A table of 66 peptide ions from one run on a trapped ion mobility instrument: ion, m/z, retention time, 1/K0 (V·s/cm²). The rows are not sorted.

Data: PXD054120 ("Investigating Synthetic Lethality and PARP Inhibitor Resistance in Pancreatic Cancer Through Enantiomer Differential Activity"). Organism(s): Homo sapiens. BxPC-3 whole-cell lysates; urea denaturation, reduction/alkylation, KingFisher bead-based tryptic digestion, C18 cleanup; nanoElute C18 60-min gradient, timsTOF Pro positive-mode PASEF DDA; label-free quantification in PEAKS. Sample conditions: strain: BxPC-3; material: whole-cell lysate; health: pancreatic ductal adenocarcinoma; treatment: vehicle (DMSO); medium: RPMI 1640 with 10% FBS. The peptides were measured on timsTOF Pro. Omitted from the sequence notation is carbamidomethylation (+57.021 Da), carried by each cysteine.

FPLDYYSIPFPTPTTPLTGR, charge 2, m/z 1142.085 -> 1/K0 1.203, RT 54.8 min
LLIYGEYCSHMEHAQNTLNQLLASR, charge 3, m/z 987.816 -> 1/K0 1.071, RT 42.8 min
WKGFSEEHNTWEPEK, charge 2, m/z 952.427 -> 1/K0 1.080, RT 24.2 min
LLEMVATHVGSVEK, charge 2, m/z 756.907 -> 1/K0 1.039, RT 30.1 min
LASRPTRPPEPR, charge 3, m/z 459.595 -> 1/K0 0.818, RT 12.4 min
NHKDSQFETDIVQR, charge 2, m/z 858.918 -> 1/K0 1.068, RT 18.8 min
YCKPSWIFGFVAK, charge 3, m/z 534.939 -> 1/K0 0.808, RT 42.1 min
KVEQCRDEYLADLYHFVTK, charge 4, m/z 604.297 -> 1/K0 0.820, RT 38.5 min
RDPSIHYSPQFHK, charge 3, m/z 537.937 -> 1/K0 0.792, RT 16.4 min
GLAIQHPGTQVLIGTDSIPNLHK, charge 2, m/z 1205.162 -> 1/K0 1.281, RT 35.4 min
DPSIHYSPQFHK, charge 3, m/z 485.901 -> 1/K0 0.710, RT 20.2 min
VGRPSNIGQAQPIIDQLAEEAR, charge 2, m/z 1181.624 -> 1/K0 1.233, RT 38.3 min
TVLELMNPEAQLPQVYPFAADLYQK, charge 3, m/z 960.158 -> 1/K0 1.005, RT 57.2 min
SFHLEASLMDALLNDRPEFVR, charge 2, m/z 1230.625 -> 1/K0 1.382, RT 50.8 min
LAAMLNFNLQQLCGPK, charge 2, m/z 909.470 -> 1/K0 1.090, RT 47.1 min
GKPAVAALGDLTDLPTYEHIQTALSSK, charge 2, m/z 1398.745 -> 1/K0 1.380, RT 43.9 min
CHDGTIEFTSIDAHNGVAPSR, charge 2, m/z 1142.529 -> 1/K0 1.229, RT 26.5 min
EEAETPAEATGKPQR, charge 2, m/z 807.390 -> 1/K0 0.982, RT 12.7 min
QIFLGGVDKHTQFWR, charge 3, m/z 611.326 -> 1/K0 0.854, RT 33.4 min
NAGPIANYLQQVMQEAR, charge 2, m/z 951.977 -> 1/K0 1.111, RT 50.4 min
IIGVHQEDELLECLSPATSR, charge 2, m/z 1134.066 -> 1/K0 1.198, RT 40.0 min
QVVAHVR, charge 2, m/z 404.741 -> 1/K0 0.735, RT 9.4 min
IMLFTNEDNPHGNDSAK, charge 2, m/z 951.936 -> 1/K0 1.107, RT 26.5 min
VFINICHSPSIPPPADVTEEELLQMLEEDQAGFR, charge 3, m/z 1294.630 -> 1/K0 1.116, RT 57.6 min
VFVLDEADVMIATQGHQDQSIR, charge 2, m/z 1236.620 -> 1/K0 1.397, RT 43.2 min
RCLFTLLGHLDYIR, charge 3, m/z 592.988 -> 1/K0 0.876, RT 42.1 min
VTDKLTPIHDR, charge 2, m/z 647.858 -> 1/K0 0.952, RT 14.5 min
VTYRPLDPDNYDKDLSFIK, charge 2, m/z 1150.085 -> 1/K0 1.227, RT 38.7 min
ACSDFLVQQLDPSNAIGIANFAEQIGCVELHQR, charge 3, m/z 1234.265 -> 1/K0 1.115, RT 58.2 min
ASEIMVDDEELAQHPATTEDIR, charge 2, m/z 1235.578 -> 1/K0 1.269, RT 32.1 min
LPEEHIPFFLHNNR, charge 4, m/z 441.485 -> 1/K0 0.745, RT 33.3 min
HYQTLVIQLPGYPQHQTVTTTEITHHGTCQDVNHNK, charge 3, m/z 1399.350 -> 1/K0 1.160, RT 29.6 min
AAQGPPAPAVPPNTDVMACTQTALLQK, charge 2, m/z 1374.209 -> 1/K0 1.334, RT 39.4 min
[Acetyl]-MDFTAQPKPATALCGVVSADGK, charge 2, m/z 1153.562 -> 1/K0 1.264, RT 41.6 min
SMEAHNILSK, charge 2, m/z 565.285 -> 1/K0 0.862, RT 17.5 min
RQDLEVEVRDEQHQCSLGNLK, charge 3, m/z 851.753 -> 1/K0 0.932, RT 24.2 min
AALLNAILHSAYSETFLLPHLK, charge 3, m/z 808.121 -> 1/K0 1.047, RT 55.2 min
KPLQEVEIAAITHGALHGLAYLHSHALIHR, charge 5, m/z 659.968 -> 1/K0 0.874, RT 41.6 min
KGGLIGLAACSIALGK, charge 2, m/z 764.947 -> 1/K0 1.017, RT 38.0 min
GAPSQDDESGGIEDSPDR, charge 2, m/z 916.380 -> 1/K0 1.016, RT 18.0 min
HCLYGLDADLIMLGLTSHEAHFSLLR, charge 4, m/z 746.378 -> 1/K0 0.965, RT 52.3 min
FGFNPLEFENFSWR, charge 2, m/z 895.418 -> 1/K0 1.074, RT 55.8 min
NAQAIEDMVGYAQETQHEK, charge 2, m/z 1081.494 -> 1/K0 1.258, RT 32.7 min
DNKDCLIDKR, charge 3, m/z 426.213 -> 1/K0 0.698, RT 13.3 min
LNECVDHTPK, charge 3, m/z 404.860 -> 1/K0 0.700, RT 13.0 min
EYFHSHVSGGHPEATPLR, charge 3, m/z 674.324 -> 1/K0 0.890, RT 18.3 min
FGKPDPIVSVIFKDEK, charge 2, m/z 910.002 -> 1/K0 1.092, RT 36.2 min
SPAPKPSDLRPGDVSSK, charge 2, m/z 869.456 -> 1/K0 1.056, RT 17.4 min
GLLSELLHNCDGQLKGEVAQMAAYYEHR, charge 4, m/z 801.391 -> 1/K0 1.006, RT 47.8 min
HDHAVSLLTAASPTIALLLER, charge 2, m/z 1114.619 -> 1/K0 1.255, RT 50.4 min
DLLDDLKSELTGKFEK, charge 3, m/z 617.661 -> 1/K0 0.868, RT 50.1 min
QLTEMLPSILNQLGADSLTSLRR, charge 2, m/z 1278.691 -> 1/K0 1.351, RT 55.8 min
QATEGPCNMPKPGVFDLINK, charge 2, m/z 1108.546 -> 1/K0 1.207, RT 37.3 min
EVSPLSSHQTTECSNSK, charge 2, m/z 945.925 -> 1/K0 1.066, RT 13.9 min
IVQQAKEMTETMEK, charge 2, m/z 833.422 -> 1/K0 1.037, RT 14.0 min
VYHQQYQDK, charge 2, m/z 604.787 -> 1/K0 0.883, RT 10.5 min
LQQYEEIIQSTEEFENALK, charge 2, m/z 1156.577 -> 1/K0 1.215, RT 52.3 min
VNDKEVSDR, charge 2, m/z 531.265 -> 1/K0 0.830, RT 10.4 min
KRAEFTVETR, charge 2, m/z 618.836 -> 1/K0 0.884, RT 12.9 min
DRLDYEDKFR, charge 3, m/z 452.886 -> 1/K0 0.751, RT 20.6 min
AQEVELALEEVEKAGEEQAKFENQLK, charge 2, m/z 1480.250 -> 1/K0 1.335, RT 38.1 min
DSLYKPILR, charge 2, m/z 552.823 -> 1/K0 0.895, RT 26.5 min
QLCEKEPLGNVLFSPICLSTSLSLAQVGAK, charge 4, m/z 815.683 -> 1/K0 1.025, RT 54.3 min
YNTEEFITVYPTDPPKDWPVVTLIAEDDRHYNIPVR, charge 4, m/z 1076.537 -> 1/K0 1.160, RT 50.6 min
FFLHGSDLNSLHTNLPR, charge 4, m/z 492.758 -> 1/K0 0.791, RT 33.7 min
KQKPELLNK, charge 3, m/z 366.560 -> 1/K0 0.700, RT 9.2 min